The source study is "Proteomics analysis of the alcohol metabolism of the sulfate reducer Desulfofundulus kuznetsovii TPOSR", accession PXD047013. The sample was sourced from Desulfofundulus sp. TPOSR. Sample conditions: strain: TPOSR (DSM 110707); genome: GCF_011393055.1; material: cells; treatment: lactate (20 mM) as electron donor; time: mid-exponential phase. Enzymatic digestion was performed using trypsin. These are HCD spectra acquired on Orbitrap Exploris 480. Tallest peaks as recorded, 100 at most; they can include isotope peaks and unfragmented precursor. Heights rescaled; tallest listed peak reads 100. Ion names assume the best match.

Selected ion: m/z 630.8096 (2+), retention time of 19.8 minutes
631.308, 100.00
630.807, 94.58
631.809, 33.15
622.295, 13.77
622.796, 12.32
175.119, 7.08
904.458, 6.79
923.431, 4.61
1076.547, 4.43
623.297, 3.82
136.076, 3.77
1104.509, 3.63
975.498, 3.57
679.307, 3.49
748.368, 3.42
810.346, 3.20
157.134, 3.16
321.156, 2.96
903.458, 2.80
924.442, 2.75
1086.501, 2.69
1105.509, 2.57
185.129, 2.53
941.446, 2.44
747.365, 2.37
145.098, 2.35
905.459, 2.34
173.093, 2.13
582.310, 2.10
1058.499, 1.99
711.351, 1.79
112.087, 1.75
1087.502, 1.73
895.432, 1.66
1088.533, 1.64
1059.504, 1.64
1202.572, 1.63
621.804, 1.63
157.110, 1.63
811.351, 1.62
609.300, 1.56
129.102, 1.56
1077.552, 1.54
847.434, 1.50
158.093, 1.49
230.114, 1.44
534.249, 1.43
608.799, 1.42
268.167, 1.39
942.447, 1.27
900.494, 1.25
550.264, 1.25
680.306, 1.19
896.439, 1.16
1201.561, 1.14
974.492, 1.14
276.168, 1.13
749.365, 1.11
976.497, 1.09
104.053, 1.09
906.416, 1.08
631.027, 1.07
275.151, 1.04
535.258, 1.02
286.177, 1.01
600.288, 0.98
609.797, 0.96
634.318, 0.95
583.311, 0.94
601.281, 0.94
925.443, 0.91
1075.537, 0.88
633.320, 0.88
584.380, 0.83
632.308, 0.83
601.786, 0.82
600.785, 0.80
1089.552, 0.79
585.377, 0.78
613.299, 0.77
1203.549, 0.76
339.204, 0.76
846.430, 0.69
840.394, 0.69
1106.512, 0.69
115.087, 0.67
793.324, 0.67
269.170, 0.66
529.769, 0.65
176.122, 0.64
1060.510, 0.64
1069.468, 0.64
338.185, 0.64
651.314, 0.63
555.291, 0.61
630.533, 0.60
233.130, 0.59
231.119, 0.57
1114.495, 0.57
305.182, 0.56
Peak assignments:
104.05	immonium M
112.09	immonium R-17
136.08	immonium Y
157.11	y1-18
158.09	y1-17
175.12	y1
176.12	y1 isotope
321.16	y2-17
338.19	y2
550.26	b4
582.31	y4
583.31	y4 isotope
621.80	p-18(2+)
622.30	p-17(2+)
622.80	p-17(2+) isotope
623.30	p-17(2+) 2nd isotope
630.81	p(2+)
631.31	p(2+) isotope
631.81	p(2+) 2nd isotope
632.31	p(2+) 3rd isotope
651.31	a5
679.31	b5
680.31	b5 isotope
711.35	y5
793.32	b6-17
810.35	b6
811.35	b6 isotope
840.39	y6
895.43	a7
896.44	a7 isotope
906.42	b7-17
923.43	b7
924.44	b7 isotope
925.44	b7 2nd isotope
941.45	y7
942.45	y7 isotope
1058.50	a8
1059.50	a8 isotope
1060.51	a8 2nd isotope
1069.47	b8-17
1086.50	b8
1087.50	b8 isotope
1104.51	y8
1105.51	y8 isotope
1106.51	y8 2nd isotope
Candidate: RYTEEMLYR
Certainty: 0.99
Mods: none
Elemental formula: C55H85N15O17S
Theoretical neutral mass: 1259.5969 Da
Mass error: +6.2 ppm
Backbone bonds with an ion: 8 of 8
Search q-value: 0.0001
Precursor neutral mass: 1259.605 Da
Order not fixed by the main ion series: none